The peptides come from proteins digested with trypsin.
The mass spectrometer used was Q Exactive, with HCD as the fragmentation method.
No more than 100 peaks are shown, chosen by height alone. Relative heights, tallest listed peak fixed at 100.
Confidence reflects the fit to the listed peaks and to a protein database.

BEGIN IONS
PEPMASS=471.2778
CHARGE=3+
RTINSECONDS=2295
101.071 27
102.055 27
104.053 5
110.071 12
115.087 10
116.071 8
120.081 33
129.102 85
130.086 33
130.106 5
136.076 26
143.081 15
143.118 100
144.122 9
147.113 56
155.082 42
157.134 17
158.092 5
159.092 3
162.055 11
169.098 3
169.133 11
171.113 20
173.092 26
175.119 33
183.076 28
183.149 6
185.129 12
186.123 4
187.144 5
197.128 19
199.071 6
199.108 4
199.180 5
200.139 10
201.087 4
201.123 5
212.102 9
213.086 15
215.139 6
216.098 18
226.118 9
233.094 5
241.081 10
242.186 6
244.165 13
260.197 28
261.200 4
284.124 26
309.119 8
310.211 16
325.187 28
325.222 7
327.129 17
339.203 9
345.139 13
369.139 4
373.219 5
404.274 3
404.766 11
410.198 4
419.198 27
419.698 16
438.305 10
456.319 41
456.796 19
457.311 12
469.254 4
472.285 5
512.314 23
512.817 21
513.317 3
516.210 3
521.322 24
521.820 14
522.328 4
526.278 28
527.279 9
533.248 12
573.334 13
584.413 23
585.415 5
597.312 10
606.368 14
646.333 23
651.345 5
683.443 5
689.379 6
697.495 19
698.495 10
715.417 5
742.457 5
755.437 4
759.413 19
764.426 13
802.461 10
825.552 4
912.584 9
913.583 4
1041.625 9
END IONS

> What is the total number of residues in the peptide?
13 residues.

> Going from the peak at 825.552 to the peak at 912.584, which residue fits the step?
It works out to 87.032, which fits serine (S) (residue mass 87.032).

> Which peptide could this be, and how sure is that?
EAGIESQIKPVLK
Estimated confidence: confident, 99%

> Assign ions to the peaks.
147.11  y1
260.20  y2
456.32  y4
584.41  y5
697.50  y6
825.55  y7
912.58  y8
456.80  y8++
1041.63  y9
521.32  y9++
606.37  y11++
201.09  b2
129.10  y1-H2O
130.09  y1-NH3
242.19  y2-H2O
438.31  y4-H2O
404.77  y7-NH3++
512.31  y9-H2O++
183.08  b2-H2O
102.06  a1
173.09  a2
310.21  int(PVL)
325.22  int(KPV)
327.13  int(ESQ-H2O)
345.14  int(ESQ)
101.07  immonium Q
130.11  y1-H2O isotope
261.20  y2 isotope
512.82  y9-H2O++ isotope
513.32  y9-H2O++ 2nd isotope
521.82  y9++ isotope
585.42  y5 isotope
698.50  y6 isotope
913.58  y8 isotope